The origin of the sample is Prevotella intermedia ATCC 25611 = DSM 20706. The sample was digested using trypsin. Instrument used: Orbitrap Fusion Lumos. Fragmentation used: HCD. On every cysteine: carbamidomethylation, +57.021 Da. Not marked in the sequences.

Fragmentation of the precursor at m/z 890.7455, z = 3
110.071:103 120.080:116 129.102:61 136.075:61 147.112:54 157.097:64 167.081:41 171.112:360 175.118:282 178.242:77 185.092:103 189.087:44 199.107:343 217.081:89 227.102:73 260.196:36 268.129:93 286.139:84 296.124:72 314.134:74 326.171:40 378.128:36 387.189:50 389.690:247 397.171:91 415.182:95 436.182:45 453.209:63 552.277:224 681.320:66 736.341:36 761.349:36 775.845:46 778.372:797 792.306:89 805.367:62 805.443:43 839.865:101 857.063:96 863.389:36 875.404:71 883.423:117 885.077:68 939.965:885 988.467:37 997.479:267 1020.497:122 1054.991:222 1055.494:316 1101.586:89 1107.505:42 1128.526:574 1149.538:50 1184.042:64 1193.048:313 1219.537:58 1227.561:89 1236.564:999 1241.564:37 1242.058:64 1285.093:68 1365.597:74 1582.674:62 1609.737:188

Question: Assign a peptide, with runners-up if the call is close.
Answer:
#1 TPSEFDDIRPFESEELPEVYDR (prob. 99%)

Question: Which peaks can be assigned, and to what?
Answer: imm. F at 120.080, imm. Y at 136.075, int(PS-CO) at 157.097, int(PS-H2O) at 167.081, a2 at 171.112, y1 at 175.118, int(PS) at 185.092, int(SE-CO) at 189.087, b2 at 199.107, int(SE) at 217.081, int(PE) at 227.102, b3-H2O at 268.129, b3 at 286.139, int(PSE-H2O) at 296.124, int(PSE) at 314.134, int(PEV) at 326.171, int(FDD) at 378.128, a4 at 387.189, y6^2 at 389.690, b4-H2O at 397.171, b4 at 415.182, y3-NH3 at 436.182, y3 at 453.209, y4 at 552.277, y5 at 681.320, b13^2 at 761.349, y6 at 778.372, b7 at 792.306, y13^2 at 805.367, y21^3 at 857.063, y14^2 at 883.423, parent-NH3^3 at 885.077, y15^2 at 939.965, y16-H2O^2 at 988.467, y16^2 at 997.479, y8 at 1020.497, y17^2 at 1054.991, y17^2+i at 1055.494, y18^2 at 1128.526, y9 at 1149.538, y19-H2O^2 at 1184.042, y19^2 at 1193.048, y10-NH3 at 1219.537, y20-H2O^2 at 1227.561, y10 at 1236.564, y21^2 at 1285.093, y13 at 1609.737